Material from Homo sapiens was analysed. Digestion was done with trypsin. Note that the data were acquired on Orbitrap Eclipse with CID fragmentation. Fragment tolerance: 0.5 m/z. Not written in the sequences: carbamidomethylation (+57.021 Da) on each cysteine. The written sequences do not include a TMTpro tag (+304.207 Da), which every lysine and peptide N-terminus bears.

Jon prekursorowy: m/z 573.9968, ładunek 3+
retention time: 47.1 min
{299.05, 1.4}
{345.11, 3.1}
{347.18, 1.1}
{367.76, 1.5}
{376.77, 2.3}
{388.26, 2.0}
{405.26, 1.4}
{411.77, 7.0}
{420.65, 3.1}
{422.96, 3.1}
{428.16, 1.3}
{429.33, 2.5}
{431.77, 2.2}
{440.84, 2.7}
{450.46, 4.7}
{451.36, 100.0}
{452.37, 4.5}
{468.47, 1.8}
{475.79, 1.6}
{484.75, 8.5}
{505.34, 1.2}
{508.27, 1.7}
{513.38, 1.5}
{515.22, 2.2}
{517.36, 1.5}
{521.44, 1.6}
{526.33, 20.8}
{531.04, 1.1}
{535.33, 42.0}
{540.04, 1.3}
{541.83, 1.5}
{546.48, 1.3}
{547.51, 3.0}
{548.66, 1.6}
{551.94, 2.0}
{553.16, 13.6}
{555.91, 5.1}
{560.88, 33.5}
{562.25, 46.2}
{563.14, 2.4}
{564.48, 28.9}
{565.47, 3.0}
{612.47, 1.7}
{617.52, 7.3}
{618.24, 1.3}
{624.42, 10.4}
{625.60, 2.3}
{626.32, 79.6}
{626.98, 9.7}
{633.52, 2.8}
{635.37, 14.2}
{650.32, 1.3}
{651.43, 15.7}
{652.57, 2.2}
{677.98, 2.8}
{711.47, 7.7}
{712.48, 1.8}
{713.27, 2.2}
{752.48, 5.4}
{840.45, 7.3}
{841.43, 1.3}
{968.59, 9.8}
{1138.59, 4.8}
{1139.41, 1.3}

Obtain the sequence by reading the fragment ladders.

The precursor at m/z 573.9968, charge 3+, has a neutral mass of 1718.969 Da.

y ladder (C-terminus first), start = water + proton (19.018):
y1 451.36: +432.34 = K(+304.21)
y2 564.48: +113.12 = L/I
y3 651.43: +86.95 = S
y4 752.48: +101.05 = T
Subtract the last y ion from the whole peptide (MH+): 967.50 = an unresolved gap

In the b series, reading runs from the N-terminus and begins at a proton (1.007):
b(n) 624.42: +623.41 = possibly R + Y, after taking off the terminal +304.21 (order not shown)
b(n) 711.47: +87.05 = S
b(n) 840.45: +128.98 = E
b(n) 968.59: +128.14 = Q

What the steps support is <623.41>SEQTSLK; they leave the rest open. L is written for L/I.

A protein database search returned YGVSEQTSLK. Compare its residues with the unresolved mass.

623.41: (+304.21)-YGV, 623.360 by calculation
Whole peptide: calculated 1718.970 Da, measured 1718.969.

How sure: 99%
Assigned peaks: 451.36 (y(1)) | 564.48 (y(2)) | 651.43 (y(3)) | 752.48 (y(4)) | 376.77 (y(4)(2+)) | 440.84 (y(5)(2+)) | 626.98 (y(9)(2+)) | 624.42 (b(3)) | 711.47 (b(4)) | 840.45 (b(5)) | 968.59 (b(6)) | 484.75 (b(6)(2+)) | 535.33 (b(7)(2+)) | 635.37 (b(9)(2+)) | 547.51 (y(2)-NH3) | 633.52 (y(3)-H2O) | 431.77 (y(5)-H2O(2+)) | 411.77 (b(5)-H2O(2+)) | 526.33 (b(7)-H2O(2+)) | 1138.59 (b(8)-H2O) | 626.32 (b(9)-H2O(2+)) | 452.37 (y(1) 13C) | 565.47 (y(2) 13C) | 625.60 (b(3) 13C) | 652.57 (y(3) 13C) | 712.48 (b(4) 13C) | 841.43 (b(5) 13C) | 1139.41 (b(8)-H2O 13C)